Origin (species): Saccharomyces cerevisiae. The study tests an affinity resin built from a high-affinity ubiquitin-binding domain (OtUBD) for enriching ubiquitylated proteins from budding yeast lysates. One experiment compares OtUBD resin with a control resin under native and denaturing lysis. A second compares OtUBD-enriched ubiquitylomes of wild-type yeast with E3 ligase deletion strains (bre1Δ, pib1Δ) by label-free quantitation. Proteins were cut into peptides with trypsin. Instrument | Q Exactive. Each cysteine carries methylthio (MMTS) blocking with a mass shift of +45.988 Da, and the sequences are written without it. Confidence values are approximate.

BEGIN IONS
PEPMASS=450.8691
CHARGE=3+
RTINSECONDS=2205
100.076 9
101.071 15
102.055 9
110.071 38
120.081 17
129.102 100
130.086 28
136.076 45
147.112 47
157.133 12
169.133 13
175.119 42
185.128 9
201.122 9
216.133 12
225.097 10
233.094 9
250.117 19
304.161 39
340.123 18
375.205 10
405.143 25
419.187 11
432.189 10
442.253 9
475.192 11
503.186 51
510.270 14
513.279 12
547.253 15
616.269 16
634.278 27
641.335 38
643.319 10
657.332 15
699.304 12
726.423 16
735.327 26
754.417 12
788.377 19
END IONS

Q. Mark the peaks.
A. {"imm(Q)": 101.071, "imm(E)": 102.055, "imm(H)": 110.071, "imm(Y)": 136.076, "y1": 175.119, "b2": 225.097, "y2": 304.161, "b3": 340.123, "y3": 419.187, "a4": 475.192, "b4": 503.186, "b5": 616.269, "y5": 634.278, "b6-H2O": 699.304, "y6": 735.327}

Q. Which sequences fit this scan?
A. HSDYITSQDER
Confidence: secure

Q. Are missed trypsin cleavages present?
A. Missed sites: 0.

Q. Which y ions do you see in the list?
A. y1, y2, y3, y5 and y6.